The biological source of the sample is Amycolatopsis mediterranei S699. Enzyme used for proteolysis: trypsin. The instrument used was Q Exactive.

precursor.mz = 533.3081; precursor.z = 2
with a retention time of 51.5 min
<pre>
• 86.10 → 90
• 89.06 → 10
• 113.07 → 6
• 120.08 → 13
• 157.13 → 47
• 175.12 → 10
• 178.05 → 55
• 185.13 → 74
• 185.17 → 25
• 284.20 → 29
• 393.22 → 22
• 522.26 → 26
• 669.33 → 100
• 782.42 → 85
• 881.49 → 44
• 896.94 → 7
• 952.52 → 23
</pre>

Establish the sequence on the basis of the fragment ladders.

The precursor has m/z 533.3081 and charge 2+, which gives a neutral mass of 1064.602 Da.

Here is the y series, read from the C-terminus and starting from water plus a proton (19.018):
y1 175.12: +156.10 = R
y3 393.22: +218.10 = maybe A + F; order not shown
y4 522.26: +129.04 = E
y5 669.33: +147.07 = F
y6 782.42: +113.09 = L/I
y7 881.49: +99.07 = V
y8 952.52: +71.03 = A
Last y ion to whole peptide (MH+): 113.09 = L/I

b series, read from the N-terminus, beginning at a proton (1.007):
b2 185.13: +184.12 = maybe A + L/I; order not shown
b3 284.20: +99.07 = V

These steps get as far as LAVLFE<218.10>R, leaving the gaps open. I and L are not distinguished.

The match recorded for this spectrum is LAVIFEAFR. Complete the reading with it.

218.10 Da is AF, whose residues add up to 218.106.
Peptide mass: 1064.602 Da (calculated).

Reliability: 0.99
Ion assignments: y1+ (175.12); y3+ (393.22); y4+ (522.26); y5+ (669.33); y6+ (782.42); y7+ (881.49); y8+ (952.52); b2+ (185.13); b3+ (284.20); a2+ (157.13); immonium L/I (86.10); immonium F (120.08)